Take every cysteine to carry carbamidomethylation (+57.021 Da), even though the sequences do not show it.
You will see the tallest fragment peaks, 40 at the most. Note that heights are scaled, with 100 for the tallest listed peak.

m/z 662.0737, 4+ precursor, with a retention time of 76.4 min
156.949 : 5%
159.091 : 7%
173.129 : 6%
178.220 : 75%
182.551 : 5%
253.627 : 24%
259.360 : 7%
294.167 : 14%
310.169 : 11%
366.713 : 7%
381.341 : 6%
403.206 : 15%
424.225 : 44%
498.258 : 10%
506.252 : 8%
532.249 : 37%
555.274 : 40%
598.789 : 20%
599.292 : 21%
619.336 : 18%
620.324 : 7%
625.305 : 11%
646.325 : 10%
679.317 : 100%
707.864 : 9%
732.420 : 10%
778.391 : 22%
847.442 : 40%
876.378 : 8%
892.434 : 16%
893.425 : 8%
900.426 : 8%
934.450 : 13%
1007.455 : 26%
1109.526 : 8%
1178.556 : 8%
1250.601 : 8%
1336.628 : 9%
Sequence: HRPDLLDFDSLSK(gg)DNVFENNR (prob. 0.99)
Formula: C113H173N35O39
Bond coverage: 15 of 20
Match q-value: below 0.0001
Neutral mass: 2644.266 Da
Stretches of unproven order: H1-R2, P3-D4, F8-D9, N19-R21
What each peak is: 403.21 = y3 | 532.25 = y4 | 679.32 = y5 | 778.39 = y6 | 892.43 = y7 | 1007.46 = y8 | 625.31 = y9^2 | 1336.63 = y10 | 294.17 = b2 | 506.25 = b4 | 253.63 = b4^2 | 619.34 = b5 | 310.17 = b5^2 | 732.42 = b6 | 366.71 = b6^2 | 847.44 = b7 | 424.23 = b7^2 | 1109.53 = b9 | 555.27 = b9^2 | 598.79 = b10^2 | 934.45 = b15^2 | 1178.56 = b10-H2O | 646.33 = b11-H2O^2 | 599.29 = b10^2 isotope

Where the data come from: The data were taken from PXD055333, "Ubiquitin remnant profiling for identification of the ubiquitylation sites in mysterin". Species sampled: Homo sapiens. The sample: strain: HEK293T; material: cells; genotype: mysterin RING finger mutant (H4014N) overexpression; extract: K-ε-GG ubiquitin remnant peptide enrichment. Proteins were cut into peptides with trypsin. Recorded with HCD fragmentation (instrument: Orbitrap Fusion Lumos).